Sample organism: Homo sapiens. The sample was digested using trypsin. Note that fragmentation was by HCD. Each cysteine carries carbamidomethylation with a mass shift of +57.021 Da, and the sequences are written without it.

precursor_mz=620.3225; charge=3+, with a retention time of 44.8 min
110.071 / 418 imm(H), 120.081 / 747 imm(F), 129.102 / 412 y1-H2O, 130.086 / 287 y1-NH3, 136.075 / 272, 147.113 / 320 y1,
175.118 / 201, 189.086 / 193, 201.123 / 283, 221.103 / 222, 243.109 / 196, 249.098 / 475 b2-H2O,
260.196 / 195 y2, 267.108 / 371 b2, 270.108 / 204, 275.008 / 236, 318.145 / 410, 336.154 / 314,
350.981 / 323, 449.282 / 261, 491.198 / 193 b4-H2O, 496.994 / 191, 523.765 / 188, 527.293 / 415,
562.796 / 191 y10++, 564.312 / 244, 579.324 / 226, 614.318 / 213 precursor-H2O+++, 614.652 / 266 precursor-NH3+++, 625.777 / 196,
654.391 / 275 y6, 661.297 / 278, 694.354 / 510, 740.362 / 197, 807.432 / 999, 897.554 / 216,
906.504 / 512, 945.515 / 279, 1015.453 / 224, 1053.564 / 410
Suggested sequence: EHNQLLADFHHIGSIK [probable, 90%]
Mods: none; Calculated mass: 1857.9486 Da; Share of listed intensity explained: 35%; Bond coverage: 5 of 15; Protein match: Ly6/PLAUR domain-containing protein 4 (LYPD4, Q6UWN0); Position in protein: 194-209; Organism: Homo sapiens